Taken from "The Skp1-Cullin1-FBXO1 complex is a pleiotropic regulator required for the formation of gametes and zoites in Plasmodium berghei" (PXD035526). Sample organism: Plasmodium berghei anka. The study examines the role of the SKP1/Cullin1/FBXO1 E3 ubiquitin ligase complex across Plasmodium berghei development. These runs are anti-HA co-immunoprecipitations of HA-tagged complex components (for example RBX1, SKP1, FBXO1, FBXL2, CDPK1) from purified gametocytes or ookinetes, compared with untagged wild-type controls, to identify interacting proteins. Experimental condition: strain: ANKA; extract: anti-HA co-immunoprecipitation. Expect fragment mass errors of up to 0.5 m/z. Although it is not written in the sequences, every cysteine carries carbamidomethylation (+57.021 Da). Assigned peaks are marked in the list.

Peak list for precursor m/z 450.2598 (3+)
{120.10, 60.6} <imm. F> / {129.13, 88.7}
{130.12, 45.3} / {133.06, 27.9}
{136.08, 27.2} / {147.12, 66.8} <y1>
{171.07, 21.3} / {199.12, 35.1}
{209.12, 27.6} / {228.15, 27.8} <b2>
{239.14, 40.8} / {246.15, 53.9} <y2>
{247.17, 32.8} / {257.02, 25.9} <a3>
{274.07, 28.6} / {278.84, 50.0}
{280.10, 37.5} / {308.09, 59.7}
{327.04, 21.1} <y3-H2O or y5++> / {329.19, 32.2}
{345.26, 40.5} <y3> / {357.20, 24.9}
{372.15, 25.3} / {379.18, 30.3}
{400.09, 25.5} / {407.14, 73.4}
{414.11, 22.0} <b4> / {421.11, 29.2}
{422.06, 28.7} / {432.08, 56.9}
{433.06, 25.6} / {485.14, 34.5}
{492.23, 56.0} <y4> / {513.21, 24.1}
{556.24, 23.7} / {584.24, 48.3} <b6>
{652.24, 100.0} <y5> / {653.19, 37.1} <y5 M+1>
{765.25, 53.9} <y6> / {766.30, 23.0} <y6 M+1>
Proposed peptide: VKGEGILCFVVK, probability 99%
Modifications: only the fixed ones | Molecular formula: C62H105N15O16S | Mass error: -0.6 ppm | Intensity explained: 40% | Bonds covered: 8 of 11 | Observed mass: 1347.758 Da